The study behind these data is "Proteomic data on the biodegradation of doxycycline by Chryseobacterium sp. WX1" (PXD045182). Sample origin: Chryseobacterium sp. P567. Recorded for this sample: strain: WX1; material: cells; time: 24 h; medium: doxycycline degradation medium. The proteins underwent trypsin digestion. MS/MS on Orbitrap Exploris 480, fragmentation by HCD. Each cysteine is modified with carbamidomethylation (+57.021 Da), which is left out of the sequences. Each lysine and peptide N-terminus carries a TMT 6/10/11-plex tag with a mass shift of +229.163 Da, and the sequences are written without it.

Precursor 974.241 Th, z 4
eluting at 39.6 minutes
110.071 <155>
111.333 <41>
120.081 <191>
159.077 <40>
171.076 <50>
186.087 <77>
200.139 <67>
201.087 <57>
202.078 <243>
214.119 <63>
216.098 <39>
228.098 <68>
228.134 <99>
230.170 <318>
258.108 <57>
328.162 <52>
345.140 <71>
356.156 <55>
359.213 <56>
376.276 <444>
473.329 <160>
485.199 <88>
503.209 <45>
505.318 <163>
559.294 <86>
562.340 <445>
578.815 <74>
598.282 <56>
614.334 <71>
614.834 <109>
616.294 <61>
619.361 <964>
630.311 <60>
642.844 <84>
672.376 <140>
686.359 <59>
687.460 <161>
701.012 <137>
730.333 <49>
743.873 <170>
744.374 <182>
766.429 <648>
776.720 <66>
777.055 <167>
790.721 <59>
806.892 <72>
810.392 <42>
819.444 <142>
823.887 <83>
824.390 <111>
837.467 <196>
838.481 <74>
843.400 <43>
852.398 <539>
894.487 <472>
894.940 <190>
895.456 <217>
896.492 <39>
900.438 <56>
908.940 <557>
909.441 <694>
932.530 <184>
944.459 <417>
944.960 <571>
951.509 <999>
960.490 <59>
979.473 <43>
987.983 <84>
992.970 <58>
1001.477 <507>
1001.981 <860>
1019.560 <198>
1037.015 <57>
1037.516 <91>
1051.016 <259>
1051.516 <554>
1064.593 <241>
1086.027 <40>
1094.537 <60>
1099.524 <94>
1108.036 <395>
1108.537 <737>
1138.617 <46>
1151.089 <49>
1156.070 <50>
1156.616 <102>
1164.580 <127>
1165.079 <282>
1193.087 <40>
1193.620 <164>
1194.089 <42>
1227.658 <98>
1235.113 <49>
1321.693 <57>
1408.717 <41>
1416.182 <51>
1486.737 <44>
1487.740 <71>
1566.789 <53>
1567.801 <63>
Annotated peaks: y1 at 376.276; y2 at 505.318; y3 at 562.340; y4 at 619.361; y5 at 766.429; y6 at 837.467; y7 at 894.487; y8 at 951.509; y9 at 1064.593; y12 at 1321.693; y13 at 1408.717; y15 at 1566.789; b1 at 359.213; b3 at 559.294; b4 at 672.376; b5 at 819.444; b6 at 932.530; b7 at 1019.560; b8 at 1156.616; b8^2 at 578.815; b9 at 1227.658; b9^2 at 614.334; b10^2 at 642.844; b11^2 at 686.359; b12 at 1486.737; b12^2 at 743.873; b13^2 at 823.887; b14^2 at 852.398; b15^2 at 908.940; b16^2 at 944.459; b17^2 at 1001.477; b18^2 at 1051.016; b19^2 at 1108.036; b20^2 at 1164.580; b21^2 at 1193.087; b8-18 at 1138.617; b14-18^2 at 843.400; b17-17^2 at 992.970; b19-17^2 at 1099.524; b20-17^2 at 1156.070; internal GT at 159.077; internal AN at 186.087; internal NI-28 at 200.139; internal AE at 201.087; internal NV at 214.119; internal AGS at 216.098; internal NI at 228.134; internal GAE at 258.108; internal NVN at 328.162; internal SGAE at 345.140; immonium H at 110.071; immonium F at 120.081; intact tag at 230.170; b12^2+i at 744.374; b13^2+i at 824.390; b15^2+i at 909.441; b16^2+i at 944.960; b17^2+i at 1001.981; b18^2+i at 1051.516; b19^2+i at 1108.537; b20^2+i at 1165.079; b12+i at 1487.740; y15+i at 1567.801
Proposed peptide: EAELFLSHAGSDCGIANVNIGTSGAEIGGAFGGEK (confidence 99%)
Mods: only the fixed ones
Molecular formula: C162[13C]8H267N43[15N]2O57S
Theoretical neutral mass: 3892.9307 Da
Share of listed intensity explained: 82%
Bond coverage: 31 of 34
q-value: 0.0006
Measured neutral mass: 3892.935 Da